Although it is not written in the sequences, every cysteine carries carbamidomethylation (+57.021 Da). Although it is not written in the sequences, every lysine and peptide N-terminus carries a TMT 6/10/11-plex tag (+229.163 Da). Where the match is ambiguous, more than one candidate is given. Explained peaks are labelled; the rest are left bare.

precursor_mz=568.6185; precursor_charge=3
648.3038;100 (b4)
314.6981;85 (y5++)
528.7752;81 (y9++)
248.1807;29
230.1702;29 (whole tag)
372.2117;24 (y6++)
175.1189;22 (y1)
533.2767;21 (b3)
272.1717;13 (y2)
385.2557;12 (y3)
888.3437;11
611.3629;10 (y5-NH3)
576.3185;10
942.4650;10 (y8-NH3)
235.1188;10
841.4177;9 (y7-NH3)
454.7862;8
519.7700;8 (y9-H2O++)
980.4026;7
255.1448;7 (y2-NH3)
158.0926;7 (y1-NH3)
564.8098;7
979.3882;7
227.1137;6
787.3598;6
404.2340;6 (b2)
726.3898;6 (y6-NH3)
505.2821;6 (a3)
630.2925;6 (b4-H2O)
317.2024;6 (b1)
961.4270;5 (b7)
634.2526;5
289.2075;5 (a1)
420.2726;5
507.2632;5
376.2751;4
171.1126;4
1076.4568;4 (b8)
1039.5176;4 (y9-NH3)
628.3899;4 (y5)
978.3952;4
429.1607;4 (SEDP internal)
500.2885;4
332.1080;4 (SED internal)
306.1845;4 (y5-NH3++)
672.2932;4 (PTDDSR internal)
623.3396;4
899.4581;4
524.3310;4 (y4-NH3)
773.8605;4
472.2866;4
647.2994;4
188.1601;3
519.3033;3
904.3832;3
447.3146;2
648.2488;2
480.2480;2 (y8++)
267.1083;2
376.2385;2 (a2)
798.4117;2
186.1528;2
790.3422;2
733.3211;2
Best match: SSEDPTDDSRLPR [high]
PTMs: only the fixed ones
Chemical formula: C66[13C]4H115N20[15N]O28
Mass error: +0.7 ppm
Precursor neutral mass: 1702.834 Da
Residues the ladder does not order: T6-D7, S9-R10

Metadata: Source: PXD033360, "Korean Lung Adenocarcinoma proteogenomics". The origin of the sample is Homo sapiens. Experimental condition: material: lung tissue; clinical group: never-smoker lung adenocarcinoma without EGFR or ALK alteration; extract: tryptic peptides, high-pH reversed-phase fraction, global proteome; fraction: 22. Enzyme: trypsin. The fragmentation method was HCD, and the measurements were made on Q Exactive.